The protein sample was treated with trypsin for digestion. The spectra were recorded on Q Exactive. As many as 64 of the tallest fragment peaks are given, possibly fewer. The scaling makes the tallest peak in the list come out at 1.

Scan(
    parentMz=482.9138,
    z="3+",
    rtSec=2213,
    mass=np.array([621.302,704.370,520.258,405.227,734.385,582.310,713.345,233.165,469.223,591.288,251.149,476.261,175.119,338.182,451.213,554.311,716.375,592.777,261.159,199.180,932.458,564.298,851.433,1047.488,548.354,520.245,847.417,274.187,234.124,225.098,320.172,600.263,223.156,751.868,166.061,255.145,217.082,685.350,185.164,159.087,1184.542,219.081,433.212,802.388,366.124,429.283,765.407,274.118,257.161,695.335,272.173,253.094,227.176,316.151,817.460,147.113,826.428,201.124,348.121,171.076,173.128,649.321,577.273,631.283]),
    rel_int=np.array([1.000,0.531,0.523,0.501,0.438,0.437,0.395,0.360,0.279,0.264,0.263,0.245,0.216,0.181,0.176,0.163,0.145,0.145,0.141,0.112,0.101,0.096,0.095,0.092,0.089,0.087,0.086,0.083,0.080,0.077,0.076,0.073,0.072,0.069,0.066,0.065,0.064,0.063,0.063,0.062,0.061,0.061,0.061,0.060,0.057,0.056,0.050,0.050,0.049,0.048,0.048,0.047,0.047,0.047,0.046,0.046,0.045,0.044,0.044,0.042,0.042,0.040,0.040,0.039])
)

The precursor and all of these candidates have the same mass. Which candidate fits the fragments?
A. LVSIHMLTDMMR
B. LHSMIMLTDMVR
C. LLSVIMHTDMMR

B
Matched b and y ion counts: 1 for A, 13 for B and 2 for C.

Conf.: very strong
Annotated peaks: 175.119 [y1 +R] | 274.187 [y2 +V] | 405.227 [y3 +M] | 520.258 [y4 +D] | 621.302 [y5 +T] | 734.385 [y6 +L] | 433.212 [y7^2 +M] | 251.149 [b2 +LH] | 338.182 [b3 +S] | 469.223 [b4 +M] | 582.310 [b5 +I] | 713.345 [b6 +M] | 826.428 [b7 +L] | 257.161 [y2-17] | 716.375 [y6-18] | 847.417 [y7-18] | 320.172 [b3-18] | 451.213 [b4-18] | 564.298 [b5-18] | 695.335 [b6-18] | 223.156 [a2] | 554.311 [a5] | 685.350 [a6] | 217.082 [internal TD] | 219.081 [internal SM] | 225.098 [internal HS] | 348.121 [internal TDM]